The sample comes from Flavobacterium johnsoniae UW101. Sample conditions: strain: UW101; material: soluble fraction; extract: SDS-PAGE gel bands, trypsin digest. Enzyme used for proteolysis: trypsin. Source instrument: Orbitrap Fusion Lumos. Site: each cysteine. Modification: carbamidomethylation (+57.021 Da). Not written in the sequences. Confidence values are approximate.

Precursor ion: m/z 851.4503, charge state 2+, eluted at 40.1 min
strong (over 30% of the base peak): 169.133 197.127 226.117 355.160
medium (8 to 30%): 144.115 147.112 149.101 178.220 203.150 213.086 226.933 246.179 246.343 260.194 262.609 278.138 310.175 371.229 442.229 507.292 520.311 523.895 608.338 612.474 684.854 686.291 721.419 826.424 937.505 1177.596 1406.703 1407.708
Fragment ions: y1 +K 147.112 | y2 +V 246.179 | y4 +FN 507.292 | y5 +T 608.338 | y6 +I 721.419 | y8 +TD 937.505 | y13 1406.703 | b2 +VP 197.127 | b12-H2O 1177.596 | a2 169.133 | int(PD) 213.086 | y13 isotope 1407.708
Best candidate: VPVPDGSLTDITFNVK
Probability: 0.99
PTMs: none
Chemical formula: C77H124N18O25
Calculated monoisotopic mass: 1700.8985 Da
Share of listed intensity explained: 46%
Bonds covered: 8 of 15
Residues the ladder does not order: V1-P2, P4-L8, T9-D10, F13-N14